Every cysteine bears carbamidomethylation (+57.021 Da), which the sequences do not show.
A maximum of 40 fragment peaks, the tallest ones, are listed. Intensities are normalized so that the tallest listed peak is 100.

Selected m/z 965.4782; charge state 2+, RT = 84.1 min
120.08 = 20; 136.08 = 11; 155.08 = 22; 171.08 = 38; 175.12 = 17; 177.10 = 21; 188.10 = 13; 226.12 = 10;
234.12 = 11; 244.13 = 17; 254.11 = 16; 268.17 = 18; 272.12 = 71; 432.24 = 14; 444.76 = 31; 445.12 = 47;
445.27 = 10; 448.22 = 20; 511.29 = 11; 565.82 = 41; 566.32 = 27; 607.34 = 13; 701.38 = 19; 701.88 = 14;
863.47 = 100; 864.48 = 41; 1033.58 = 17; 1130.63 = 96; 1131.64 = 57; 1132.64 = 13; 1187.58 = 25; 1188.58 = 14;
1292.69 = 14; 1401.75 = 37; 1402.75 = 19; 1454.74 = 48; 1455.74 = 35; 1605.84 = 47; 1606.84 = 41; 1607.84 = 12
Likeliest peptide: no confident match

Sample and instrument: The sample material stems from Homo sapiens. The sample: material: umbilical artery; treatment: decellularized (CHAPS then SDS detergent). enzyme=trypsin. MS instrument: LTQ | fragmentation: HCD. Expect fragment mass errors of up to 0.5 m/z.